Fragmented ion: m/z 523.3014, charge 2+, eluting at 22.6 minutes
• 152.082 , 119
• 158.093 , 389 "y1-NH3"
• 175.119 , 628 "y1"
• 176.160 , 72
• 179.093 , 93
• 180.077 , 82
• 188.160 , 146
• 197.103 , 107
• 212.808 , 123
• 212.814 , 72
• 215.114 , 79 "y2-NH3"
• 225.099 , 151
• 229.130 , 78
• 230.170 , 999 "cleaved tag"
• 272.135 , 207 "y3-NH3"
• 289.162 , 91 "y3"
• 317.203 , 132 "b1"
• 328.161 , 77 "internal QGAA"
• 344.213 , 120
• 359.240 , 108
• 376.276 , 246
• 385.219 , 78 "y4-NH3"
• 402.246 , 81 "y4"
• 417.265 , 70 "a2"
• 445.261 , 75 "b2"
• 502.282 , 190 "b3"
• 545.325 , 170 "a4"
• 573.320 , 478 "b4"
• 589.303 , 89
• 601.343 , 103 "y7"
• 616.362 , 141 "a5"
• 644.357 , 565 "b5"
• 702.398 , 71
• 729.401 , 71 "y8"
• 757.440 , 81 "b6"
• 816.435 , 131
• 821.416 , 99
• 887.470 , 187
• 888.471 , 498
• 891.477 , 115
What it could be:
1. (tmt)-SQGAAIGGR - high, 90%
Mods: a TMT 6/10/11-plex tag on the N-terminus
Share of listed intensity explained: 63%
Bonds covered: 7 of 8
Neutral mass: 1044.588 Da
Residues the ladder does not order: none

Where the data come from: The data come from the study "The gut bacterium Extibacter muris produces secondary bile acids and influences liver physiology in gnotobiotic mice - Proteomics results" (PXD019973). The origin of the sample is Mus musculus. Conditions of this sample: material: liver. Proteolysis was carried out with trypsin. The mass spectrometer was Q Exactive HF.